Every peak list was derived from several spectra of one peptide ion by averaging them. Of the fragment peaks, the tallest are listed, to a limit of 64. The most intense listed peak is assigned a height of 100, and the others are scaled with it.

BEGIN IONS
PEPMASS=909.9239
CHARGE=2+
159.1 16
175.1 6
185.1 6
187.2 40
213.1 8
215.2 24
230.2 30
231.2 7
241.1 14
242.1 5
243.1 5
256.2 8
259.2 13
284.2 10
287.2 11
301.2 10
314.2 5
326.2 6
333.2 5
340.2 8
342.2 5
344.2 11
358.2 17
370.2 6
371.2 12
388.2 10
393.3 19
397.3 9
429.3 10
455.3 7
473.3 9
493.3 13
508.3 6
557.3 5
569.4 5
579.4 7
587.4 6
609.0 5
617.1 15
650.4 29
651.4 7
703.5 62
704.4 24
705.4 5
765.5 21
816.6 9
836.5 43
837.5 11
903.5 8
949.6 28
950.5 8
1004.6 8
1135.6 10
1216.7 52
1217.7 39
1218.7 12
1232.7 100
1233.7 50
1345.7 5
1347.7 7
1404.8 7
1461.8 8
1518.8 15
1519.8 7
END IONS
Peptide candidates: {"SAAAGGGDPWLADAADFAR": "99%"}
Modifications: none; Calculated mass: 1817.8333 Da; Share of listed intensity explained: 52%
What each peak is: 175.1 [y1 +R]; 393.3 [y3 +FA]; 508.3 [y4 +D]; 579.4 [y5 +A]; 650.4 [y6 +A]; 765.5 [y7 +D]; 836.5 [y8 +A]; 949.6 [y9 +L]; 1135.6 [y10 +W]; 1232.7 [y11 +P]; 617.1 [y11²⁺]; 1347.7 [y12 +D]; 1404.8 [y13 +G]; 1461.8 [y14 +G]; 1518.8 [y15 +G]; 230.2 [b3 +SAA]; 301.2 [b4 +A]; 358.2 [b5 +G]; 587.4 [b8 +GGD]; 213.1 [b3-NH3]; 284.2 [b4-NH3]; 340.2 [b5-H2O]; 397.3 [b6-H2O]; 455.3 [b7-NH3]; 569.4 [b8-H2O]; 651.4 [y6 isotope]; 837.5 [y8 isotope]; 950.5 [y9 isotope]; 1233.7 [y11 isotope]; 1519.8 [y15 isotope]

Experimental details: The biological material was derived from Zea mays. The fragments were produced by HCD. Fragment m/z values are accurate only to about 0.5.